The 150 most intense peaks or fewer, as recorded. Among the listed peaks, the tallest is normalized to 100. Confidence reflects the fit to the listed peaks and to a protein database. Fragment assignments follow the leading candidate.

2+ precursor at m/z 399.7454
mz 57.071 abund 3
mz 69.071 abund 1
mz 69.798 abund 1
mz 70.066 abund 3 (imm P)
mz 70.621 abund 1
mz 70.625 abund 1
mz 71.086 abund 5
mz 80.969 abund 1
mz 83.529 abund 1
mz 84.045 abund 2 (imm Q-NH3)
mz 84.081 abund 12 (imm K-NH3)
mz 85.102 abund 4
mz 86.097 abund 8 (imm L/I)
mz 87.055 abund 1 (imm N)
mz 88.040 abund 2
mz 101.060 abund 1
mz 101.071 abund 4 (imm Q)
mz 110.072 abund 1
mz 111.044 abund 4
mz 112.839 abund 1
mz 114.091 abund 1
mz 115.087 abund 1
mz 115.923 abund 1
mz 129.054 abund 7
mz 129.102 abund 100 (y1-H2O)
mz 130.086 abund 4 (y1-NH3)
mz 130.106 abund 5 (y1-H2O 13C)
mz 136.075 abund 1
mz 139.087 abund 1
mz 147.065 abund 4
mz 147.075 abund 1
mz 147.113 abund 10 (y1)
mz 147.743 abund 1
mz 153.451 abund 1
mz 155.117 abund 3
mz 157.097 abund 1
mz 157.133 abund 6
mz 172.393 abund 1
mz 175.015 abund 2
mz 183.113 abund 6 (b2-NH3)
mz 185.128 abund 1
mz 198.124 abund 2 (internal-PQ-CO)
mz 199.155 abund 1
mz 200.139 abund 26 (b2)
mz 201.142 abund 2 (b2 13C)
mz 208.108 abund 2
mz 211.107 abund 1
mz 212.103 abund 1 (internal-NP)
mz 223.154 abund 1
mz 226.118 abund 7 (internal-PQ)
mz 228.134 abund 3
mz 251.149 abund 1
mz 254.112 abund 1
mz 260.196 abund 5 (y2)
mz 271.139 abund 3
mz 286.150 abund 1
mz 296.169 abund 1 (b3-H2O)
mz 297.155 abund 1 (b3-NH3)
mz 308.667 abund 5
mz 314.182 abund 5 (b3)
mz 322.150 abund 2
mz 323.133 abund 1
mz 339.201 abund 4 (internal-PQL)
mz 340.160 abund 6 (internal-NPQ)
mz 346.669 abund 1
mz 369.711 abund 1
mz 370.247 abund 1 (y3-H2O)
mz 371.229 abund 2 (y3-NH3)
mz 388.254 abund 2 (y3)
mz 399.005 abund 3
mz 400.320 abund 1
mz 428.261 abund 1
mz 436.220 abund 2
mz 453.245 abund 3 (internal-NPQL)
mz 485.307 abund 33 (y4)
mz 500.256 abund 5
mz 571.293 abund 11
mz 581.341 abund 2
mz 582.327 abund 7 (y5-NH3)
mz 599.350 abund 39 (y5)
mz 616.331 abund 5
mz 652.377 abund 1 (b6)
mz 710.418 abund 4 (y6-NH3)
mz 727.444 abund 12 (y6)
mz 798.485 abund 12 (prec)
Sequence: AKNPQLK, probability 0.99
Elemental formula: C35H63N11O10
Bond coverage: 6 of 6
Residues whose order the peaks leave open: none

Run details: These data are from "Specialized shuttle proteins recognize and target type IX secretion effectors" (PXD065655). Sampled organism(s): Flavobacterium johnsoniae. The sample: strain: CJ1827 (streptomycin-resistant derivative of ATCC 17061); material: cell lysate; medium: Casitone Yeast Extract (CYE); extract: anti-GFP co-immunoprecipitation after DSSO cross-linking. The digesting enzyme was trypsin. Data were collected on Q Exactive Plus. The software merged each recognised isotope cluster into one peak at charge 1.